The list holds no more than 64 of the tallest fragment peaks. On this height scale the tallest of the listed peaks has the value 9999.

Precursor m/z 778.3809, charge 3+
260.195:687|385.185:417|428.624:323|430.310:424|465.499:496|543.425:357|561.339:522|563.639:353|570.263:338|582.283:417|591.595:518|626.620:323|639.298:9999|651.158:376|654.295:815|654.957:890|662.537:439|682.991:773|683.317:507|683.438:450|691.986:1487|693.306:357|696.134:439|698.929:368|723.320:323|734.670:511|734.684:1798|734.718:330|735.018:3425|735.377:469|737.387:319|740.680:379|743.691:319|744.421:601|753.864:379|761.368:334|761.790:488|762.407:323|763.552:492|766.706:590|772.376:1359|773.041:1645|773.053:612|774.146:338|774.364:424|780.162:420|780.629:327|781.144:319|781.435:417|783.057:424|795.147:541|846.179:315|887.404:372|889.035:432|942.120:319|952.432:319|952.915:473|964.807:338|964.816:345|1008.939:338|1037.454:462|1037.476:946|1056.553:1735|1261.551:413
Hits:
1. ARERFSQSAEDPSSSHMGIKI | 0.60
2. something unlisted | 0.40
Neutral mass: 2332.121 Da
Assignments:
639.298 → b11²⁺
1056.553 → y10
772.376 → p-H2O³⁺
1037.476 → b19²⁺
260.195 → y2
561.339 → y5
430.310 → y4
952.432 → b17²⁺

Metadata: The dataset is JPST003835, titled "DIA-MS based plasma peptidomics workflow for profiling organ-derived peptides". Taxon: Mus musculus. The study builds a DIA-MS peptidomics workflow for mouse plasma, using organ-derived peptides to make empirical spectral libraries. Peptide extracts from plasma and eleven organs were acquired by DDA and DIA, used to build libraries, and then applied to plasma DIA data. Sample details: material: muscle; extract: endogenous peptide extract. Digestion protocol: none (no protease). Data acquired on timsTOF HT.